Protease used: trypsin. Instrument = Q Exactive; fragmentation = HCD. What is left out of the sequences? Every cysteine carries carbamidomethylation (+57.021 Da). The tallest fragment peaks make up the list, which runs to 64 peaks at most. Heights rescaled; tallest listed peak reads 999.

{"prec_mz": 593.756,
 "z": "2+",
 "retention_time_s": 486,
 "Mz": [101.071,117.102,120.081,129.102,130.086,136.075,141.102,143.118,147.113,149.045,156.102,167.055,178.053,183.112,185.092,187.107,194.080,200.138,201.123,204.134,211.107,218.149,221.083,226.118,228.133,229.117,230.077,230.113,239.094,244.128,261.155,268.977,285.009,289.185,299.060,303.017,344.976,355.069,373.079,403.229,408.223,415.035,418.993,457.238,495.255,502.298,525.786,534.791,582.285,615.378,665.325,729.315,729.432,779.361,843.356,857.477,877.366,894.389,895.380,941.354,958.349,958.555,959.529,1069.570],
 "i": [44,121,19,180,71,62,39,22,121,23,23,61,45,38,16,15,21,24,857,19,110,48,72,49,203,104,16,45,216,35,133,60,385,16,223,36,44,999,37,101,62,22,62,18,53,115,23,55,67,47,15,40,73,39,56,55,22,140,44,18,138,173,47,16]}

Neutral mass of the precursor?
1185.497 Da, the result of (m/z minus 1.00728) times 2.

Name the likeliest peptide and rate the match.
1) DIDNM[+15.9949]SSFNK - confident

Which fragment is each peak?
a2 = 201.123, y1-H2O = 129.102, y8-CH4SO = 894.389, y2 = 261.155, y1 = 147.113, b2-H2O = 211.107, b2 = 229.117, y1-NH3 = 130.086, y5 = 582.285, y3 = 408.223, y7 = 843.356, y4 = 495.255, y6 = 729.315, y7-CH4SO = 779.361, y2-NH3 = 244.128, Imm-F = 120.081, y8-NH3 = 941.354, y6-CH4SO = 665.325

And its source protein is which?
V-type proton ATPase subunit H (vatH, Q8MML6, Dictyostelium discoideum), residues 320 to 329.

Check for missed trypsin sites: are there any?
None.

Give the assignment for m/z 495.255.
Peak at m/z 495.255, assigned y4: the last 4 residues (SFNK), charge 1+.

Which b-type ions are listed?
b2.